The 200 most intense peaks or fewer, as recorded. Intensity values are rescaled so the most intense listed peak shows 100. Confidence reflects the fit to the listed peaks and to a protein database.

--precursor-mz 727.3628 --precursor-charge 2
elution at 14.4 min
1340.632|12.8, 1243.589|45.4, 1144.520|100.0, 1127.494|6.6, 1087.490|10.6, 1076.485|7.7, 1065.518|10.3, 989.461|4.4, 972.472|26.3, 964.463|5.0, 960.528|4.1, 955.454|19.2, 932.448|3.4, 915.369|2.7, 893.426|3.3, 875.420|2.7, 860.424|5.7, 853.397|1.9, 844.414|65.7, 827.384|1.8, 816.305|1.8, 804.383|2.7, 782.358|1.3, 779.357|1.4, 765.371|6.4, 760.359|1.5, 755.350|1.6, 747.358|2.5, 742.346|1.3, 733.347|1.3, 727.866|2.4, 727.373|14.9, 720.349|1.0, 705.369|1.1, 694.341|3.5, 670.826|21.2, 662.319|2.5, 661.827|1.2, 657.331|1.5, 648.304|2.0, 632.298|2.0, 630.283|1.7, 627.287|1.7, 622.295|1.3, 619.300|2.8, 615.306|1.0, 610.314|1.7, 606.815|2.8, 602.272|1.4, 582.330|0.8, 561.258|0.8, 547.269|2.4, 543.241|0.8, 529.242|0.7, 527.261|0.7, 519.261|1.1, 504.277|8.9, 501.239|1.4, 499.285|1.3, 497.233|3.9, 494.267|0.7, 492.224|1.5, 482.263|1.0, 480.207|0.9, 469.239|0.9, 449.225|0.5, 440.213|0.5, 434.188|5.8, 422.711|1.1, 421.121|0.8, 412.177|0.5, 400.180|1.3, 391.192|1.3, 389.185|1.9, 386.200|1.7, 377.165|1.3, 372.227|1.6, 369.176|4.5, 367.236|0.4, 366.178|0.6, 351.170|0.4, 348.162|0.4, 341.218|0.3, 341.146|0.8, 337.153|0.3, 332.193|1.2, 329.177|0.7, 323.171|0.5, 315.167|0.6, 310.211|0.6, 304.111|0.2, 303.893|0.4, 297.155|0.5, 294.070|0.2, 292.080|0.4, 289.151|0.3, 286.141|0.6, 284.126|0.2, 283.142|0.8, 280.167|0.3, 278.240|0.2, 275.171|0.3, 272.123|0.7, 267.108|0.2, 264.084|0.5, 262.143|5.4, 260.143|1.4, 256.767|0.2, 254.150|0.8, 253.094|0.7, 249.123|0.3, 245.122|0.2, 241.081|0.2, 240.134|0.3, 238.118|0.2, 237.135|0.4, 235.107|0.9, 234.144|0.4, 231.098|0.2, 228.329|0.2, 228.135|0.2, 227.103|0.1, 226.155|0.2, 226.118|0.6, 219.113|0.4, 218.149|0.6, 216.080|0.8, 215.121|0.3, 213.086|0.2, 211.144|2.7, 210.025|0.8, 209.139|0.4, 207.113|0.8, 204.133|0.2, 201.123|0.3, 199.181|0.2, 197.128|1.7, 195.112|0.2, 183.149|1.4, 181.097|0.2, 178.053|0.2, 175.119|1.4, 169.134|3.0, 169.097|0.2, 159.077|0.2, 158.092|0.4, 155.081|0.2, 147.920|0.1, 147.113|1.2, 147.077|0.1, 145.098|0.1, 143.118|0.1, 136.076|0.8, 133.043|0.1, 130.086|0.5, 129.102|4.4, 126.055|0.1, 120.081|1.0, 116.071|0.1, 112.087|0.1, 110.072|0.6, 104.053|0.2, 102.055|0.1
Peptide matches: {"IPVGDQPQDIESR": "probable, 90%"}
Elemental formula: C61H100N18O23; Theoretical neutral mass: 1452.7209 Da; Backbone bonds with an ion: 11 of 12; Protein: Dynamin-type G domain-containing protein (PPAR00522_LOCUS8377, A0A7S0UXT3); Protein positions: 158-170; Measured neutral mass: 1452.711 Da
Assignments: 102.055 is imm(E); 112.087 is imm(R-NH3); 158.092 is y(1)-NH3; 169.134 is int(PV-CO); 175.119 is y(1); 183.149 is a(2); 197.128 is int(PV); 211.144 is b(2); 226.118 is int(QP); 245.122 is y(2)-NH3; 254.150 is int(PVG); 272.123 is int(VGD); 310.211 is b(3); 341.146 is int(DQP); 367.236 is b(4); 369.176 is int(PVGD); 391.192 is y(3); 400.180 is int(VGDQ); 422.711 is y(7)++; 482.263 is b(5); 497.233 is int(PVGDQ); 504.277 is y(4); 602.272 is y(5)-NH3; 610.314 is b(6); 619.300 is y(5); 622.295 is y(11)++; 661.827 is y(12)-H2O++; 662.319 is y(12)-NH3++; 670.826 is y(12)++; 747.358 is y(6); 827.384 is y(7)-NH3; 844.414 is y(7); 932.448 is b(9)-H2O; 955.454 is y(8)-NH3; 972.472 is y(8); 1087.490 is y(9); 1127.494 is y(10)-NH3; 1144.520 is y(10); 1243.589 is y(11); 1340.632 is y(12)

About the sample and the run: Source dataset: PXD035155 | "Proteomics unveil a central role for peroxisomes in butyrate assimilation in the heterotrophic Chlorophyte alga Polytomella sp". Organism(s): Polytomella sp. SAG 198.80. The study asks which metabolic pathways let the non-photosynthetic green alga Polytomella sp. assimilate butyrate, a volatile fatty acid found in dark fermentation effluents. Cells were grown on acetate or butyrate at 1 gC/L, sampled in exponential phase and compared by label-free quantitative proteomics, with three biological replicates per carbon source. Conditions of this sample: strain: SAG 198.80; material: cells; medium: HBP medium with butyrate (1 gC/L); time: exponential growth phase. Digestion: trypsin. Spectra were acquired on Q Exactive HF.